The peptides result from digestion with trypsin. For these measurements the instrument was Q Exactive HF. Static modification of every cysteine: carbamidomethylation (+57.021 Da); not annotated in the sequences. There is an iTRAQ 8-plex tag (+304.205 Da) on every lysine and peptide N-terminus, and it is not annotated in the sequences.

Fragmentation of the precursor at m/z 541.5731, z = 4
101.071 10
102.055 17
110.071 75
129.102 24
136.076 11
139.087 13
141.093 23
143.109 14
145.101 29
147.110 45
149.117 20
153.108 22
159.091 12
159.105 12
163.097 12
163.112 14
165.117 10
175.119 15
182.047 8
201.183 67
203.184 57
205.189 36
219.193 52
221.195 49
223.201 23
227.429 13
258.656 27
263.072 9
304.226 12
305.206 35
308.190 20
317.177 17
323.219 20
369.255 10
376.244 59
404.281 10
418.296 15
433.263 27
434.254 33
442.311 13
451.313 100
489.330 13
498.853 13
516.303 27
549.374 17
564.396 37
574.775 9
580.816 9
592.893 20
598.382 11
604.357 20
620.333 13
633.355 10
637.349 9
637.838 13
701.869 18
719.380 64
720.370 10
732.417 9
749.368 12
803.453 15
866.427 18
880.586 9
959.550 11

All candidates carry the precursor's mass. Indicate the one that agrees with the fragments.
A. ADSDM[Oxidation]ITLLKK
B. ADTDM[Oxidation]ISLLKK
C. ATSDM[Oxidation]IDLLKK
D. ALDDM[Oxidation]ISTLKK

ALDDM[Oxidation]ISTLKK (D). Matched b and y ions by option: 5 for A, 4 for B, 4 for C and 10 for D.

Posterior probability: 99%
Identified fragments: y1+ = 451.313; b4+ = 719.380; b1+ = 376.244; b3+ = 604.357; y5++ = 592.893; b5+ = 866.427; y4++ = 549.374; b2+ = 489.330; y3++ = 498.853; y2++ = 442.311